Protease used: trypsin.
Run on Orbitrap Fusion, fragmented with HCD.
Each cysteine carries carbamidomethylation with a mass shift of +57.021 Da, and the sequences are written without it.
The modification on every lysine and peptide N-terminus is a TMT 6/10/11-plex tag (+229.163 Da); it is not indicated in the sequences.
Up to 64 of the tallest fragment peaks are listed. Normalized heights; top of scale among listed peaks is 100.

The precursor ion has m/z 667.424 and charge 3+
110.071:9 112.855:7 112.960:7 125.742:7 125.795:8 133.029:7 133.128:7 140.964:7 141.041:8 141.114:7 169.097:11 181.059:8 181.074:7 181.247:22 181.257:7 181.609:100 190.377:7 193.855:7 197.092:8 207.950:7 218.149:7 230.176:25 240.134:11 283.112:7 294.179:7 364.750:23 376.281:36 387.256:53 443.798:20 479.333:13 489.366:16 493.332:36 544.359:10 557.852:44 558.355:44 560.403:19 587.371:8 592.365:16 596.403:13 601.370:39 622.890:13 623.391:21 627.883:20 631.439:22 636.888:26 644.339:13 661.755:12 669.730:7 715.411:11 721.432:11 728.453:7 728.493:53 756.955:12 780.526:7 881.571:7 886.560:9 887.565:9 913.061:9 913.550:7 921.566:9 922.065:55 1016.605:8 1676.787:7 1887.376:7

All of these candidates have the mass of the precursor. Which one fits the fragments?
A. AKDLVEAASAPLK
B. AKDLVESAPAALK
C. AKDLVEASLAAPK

Best fit: B

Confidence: 99%
Fragment ions: y1 (376.28), y2 (489.37), y3 (560.40), y4 (631.44), y5 (728.49), y5^2 (364.75), y7 (886.56), b3^2 (387.26), b4^2 (443.80), b5^2 (493.33), b6^2 (557.85), b7^2 (601.37), b8^2 (636.89), b7-H2O^2 (592.37), b8-H2O^2 (627.88), p-NH3^3 (661.76), int(APA) (240.13), b6^2 isotope (558.36), y7 isotope (887.57)